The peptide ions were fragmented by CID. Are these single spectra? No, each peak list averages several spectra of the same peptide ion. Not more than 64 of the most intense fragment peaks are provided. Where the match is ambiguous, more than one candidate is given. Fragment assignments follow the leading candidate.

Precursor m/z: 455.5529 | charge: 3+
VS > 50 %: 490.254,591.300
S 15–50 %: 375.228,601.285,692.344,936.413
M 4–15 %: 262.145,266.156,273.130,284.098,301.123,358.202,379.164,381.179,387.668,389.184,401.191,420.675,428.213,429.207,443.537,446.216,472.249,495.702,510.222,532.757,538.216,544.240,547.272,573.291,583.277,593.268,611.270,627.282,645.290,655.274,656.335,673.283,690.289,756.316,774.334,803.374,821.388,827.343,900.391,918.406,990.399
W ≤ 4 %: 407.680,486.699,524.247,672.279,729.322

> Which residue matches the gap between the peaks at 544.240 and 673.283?
Peak-to-peak difference 129.043; matches glutamate (E), residue mass 129.043.

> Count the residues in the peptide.
Length: 11 residues.

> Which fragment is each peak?
y2	262.145
int(HK)	266.156
a2	273.130
b2	301.123
y3-NH3	358.202
y3	375.228
int(HKD)	381.179
b6++	387.668
y10+++	401.191
y4-H2O	472.249
b8-H2O++	486.699
y4	490.254
b8++	495.702
int(HKDE)	510.222
y9-NH3++	524.247
y9++	532.757
b4	544.240
y5-H2O	573.291
y5	591.300
y10++	601.285
a5	645.290
b5-H2O	655.274
b5	673.283
y6	692.344
b6-H2O	756.316
b6	774.334
y7-H2O	803.374
y7	821.388
y8-H2O	918.406
y8	936.413
b8	990.399

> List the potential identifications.
YHKDETTDLSR
Probability: 0.99